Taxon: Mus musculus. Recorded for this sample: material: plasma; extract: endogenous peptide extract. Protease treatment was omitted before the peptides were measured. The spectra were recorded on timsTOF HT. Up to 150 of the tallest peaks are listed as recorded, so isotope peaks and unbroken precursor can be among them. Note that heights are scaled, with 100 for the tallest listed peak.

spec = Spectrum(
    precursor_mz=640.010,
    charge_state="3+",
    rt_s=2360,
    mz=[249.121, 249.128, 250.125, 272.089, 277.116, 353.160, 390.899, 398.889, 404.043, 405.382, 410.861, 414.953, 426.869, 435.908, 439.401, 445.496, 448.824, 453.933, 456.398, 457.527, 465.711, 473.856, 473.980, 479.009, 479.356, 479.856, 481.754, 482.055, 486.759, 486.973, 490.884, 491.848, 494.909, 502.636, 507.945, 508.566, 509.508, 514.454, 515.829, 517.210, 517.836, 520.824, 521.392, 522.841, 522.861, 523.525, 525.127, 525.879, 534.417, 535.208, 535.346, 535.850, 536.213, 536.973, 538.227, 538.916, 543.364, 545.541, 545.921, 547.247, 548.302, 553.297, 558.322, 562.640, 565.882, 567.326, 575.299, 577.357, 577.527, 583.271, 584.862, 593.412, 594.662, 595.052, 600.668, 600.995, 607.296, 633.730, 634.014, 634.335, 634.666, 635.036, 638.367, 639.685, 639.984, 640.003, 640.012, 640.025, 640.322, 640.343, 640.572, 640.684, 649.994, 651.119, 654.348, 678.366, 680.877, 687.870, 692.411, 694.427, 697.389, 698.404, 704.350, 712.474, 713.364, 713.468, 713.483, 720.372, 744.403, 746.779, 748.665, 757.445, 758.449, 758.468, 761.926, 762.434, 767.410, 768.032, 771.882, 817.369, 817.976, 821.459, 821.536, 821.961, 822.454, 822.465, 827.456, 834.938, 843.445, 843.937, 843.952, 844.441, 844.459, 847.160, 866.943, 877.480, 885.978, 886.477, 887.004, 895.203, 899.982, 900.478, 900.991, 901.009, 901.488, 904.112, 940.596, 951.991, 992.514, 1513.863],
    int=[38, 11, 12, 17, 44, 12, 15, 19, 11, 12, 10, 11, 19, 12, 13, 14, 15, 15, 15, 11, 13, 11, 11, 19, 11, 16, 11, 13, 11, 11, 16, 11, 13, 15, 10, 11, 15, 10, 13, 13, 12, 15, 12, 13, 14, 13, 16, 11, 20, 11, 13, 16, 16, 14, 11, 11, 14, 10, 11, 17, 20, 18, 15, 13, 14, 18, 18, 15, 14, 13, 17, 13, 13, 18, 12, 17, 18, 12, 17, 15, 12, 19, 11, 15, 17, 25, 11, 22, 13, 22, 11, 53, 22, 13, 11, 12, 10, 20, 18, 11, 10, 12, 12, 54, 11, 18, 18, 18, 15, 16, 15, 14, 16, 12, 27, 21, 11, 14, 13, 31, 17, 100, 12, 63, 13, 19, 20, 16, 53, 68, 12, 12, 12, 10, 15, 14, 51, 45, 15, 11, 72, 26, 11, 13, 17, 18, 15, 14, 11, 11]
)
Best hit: FEEESVEKDIPRLLLT, 99%
PTMs: none; Chemical formula: C86H140N20O29; Share of listed intensity explained: 31%; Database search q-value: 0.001; Protein: Chitinase-like protein 3 (Chil3, O35744); Protein positions: 166-181; Organism: Mus musculus; Neutral mass: 1917.008 Da
Explained peaks: 249.121 a2, 250.125 a2 iso1, 277.116 b2, 535.208 b4, 538.227 b9-H2O²⁺, 547.247 b9²⁺, 593.412 int(PRLLL), 634.014 parent-H2O³⁺, 634.335 parent-NH3³⁺, 634.666 parent-NH3³⁺ iso1, 640.012 parent³⁺, 640.343 parent³⁺ iso1, 692.411 y12²⁺, 712.474 y6, 713.483 y6 iso1, 821.459 y14²⁺, 821.961 y14²⁺ iso1, 822.465 y14²⁺ iso2, 834.938 b14-NH3²⁺, 843.445 b14²⁺, 843.952 b14²⁺ iso1, 844.459 b14²⁺ iso2, 877.480 y15-NH3²⁺, 885.978 y15²⁺, 886.477 y15²⁺ iso1, 899.982 b15²⁺, 900.478 b15²⁺ iso1, 940.596 y8